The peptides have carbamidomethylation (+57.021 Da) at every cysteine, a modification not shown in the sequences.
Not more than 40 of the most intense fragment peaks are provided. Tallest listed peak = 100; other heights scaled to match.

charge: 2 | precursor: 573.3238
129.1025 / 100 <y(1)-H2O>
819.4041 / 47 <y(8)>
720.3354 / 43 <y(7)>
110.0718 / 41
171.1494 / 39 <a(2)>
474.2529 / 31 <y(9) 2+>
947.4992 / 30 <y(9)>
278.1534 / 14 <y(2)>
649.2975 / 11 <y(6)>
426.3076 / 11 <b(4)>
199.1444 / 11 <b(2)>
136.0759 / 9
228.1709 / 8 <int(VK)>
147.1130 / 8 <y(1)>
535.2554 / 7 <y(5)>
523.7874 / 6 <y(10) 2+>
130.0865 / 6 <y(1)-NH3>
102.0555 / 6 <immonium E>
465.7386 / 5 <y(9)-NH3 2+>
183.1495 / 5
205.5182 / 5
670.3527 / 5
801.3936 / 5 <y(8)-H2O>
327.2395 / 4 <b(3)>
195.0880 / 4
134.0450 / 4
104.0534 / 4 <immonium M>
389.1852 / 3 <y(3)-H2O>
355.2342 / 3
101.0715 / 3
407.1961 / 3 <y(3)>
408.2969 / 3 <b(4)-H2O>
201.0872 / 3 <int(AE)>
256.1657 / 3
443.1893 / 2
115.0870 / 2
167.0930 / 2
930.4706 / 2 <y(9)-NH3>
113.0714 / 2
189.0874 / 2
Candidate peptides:
1) VVKVANGAEMK - near certain
Modified residues: none
Chemical formula: C49H88N14O15S
Calculated mass: 1144.6274 Da
Error: +4.9 ppm
Intensity explained: 82%
Source protein: Retroviral-like aspartic protease 1 (ASPRV1, Q53RT3)
Location: 242-252
Organism: Homo sapiens
Measured neutral mass: 1144.633 Da
Stretches of unproven order: G7-A8

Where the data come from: Organism of origin: Homo sapiens. Recorded for this sample: strain: HEK293; material: cells; method: SILAC labelling; fraction: 01. Precursor fragmentation: HCD.